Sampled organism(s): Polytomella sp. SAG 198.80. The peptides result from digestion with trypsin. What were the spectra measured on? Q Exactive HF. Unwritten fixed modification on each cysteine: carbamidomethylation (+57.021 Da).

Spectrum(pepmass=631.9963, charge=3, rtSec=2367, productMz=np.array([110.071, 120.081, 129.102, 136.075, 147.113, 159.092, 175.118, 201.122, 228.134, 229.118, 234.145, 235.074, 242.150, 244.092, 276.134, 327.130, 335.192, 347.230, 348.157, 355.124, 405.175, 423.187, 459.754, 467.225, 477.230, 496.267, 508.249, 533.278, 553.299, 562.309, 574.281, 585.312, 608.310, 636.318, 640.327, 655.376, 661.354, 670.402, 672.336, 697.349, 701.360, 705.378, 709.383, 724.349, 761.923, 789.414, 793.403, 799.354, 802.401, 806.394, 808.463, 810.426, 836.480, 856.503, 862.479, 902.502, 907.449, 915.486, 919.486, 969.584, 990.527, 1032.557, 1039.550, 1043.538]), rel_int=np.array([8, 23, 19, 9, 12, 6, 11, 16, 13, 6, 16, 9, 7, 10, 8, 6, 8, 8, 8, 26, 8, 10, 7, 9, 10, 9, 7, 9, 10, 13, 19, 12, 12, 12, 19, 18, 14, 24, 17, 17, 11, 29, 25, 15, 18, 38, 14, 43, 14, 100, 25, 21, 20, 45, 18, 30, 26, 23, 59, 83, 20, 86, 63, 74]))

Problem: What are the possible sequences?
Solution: QDQIIQEHLQQWLSK
Est. probability: 0.99
Runners-up: none

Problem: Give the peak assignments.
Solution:
* 147.11 = y1
* 234.15 = y2
* 347.23 = y3
* 661.35 = y5
* 789.41 = y6
* 902.50 = y7
* 1039.55 = y8
* 705.38 = y11^2+
* 761.92 = y12^2+
* 244.09 = b2
* 129.10 = y1-18
* 640.33 = y10-17^2+
* 355.12 = b3-17
* 467.23 = b4-18
* 608.31 = b10-18^2+
* 672.34 = b11-18^2+
* 508.25 = internal-IQEH
* 110.07 = Imm-H
* 159.09 = Imm-W